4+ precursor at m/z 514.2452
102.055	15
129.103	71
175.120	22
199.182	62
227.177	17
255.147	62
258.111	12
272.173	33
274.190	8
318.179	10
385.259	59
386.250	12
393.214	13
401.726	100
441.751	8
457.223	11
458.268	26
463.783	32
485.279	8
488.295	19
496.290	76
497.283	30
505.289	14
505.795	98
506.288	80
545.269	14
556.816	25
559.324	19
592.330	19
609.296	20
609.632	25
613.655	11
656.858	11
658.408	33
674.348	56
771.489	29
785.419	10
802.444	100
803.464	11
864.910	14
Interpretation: GGNPGEDDEAGEPRKAAEVR, 90%
Modifications: none; Elemental formula: C82H132N28O34; Error: +2.7 ppm; Explained intensity: 16%; Bond coverage: 8 of 19; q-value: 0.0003; Taxon: Acididesulfobacillus acetoxydans; Observed mass: 2052.952 Da; Order not shown by the fragments: G1-N3, G5-D8, G11-E12, P13-E18
Fragment matches: 102.055 (Imm-E) | 175.120 (y1) | 274.190 (y2) | 457.223 (y17++++) | 463.783 (y8++) | 556.816 (y10++) | 592.330 (y11++) | 609.296 (y17+++) | 609.632 (y17+++ iso1) | 656.858 (y12++) | 864.910 (y16++)

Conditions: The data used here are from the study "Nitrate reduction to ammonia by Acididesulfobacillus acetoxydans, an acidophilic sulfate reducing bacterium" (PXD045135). The sample analysed here came from Acididesulfobacillus acetoxydans. Conditions of this sample: strain: DSM 29876; material: cells; medium: anoxic basal medium with glycerol and yeast extract; time: mid-exponential phase; treatment: sulfate as electron acceptor (20 mM sulfate). The peptides come from proteins digested with trypsin. Fragmentation by HCD; spectra measured on Orbitrap Exploris 480.